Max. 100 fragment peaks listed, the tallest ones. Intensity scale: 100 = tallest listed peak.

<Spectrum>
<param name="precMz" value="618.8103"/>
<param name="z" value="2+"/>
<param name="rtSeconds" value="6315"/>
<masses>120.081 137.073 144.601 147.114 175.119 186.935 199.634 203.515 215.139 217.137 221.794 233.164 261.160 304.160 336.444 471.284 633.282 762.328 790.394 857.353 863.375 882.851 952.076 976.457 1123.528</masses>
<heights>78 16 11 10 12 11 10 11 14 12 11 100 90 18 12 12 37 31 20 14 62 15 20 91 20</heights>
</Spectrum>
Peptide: IFLTEAEEER
ID confidence: 99%
Modifications: none
Elemental formula: C54H85N13O20
Theoretical neutral mass: 1235.6034 Da
Cleavages seen: 7 of 9
From protein: Uncharacterized protein (LOC112287751, A0A2K1JZT3)
Species: Physcomitrium patens
Neutral mass: 1235.606 Da
Assignments:
175.119 → y1
304.160 → y2
633.282 → y5
762.328 → y6
863.375 → y7
976.457 → y8
1123.528 → y9
261.160 → b2
233.164 → a2
215.139 → internal LT
120.081 → F immonium

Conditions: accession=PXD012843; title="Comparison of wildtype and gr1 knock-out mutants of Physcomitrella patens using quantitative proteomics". Organism(s): Physcomitrium patens. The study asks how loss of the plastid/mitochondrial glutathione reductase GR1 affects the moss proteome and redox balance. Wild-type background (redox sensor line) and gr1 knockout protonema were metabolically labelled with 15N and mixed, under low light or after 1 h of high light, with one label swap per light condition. Conditions of this sample: material: protonema; treatment: low light; mixed genotypes: wild type background (plastid roGFP2 sensor line) and gr1 knockout. The peptides result from digestion with trypsin. Fragmentation by HCD; spectra measured on Q Exactive.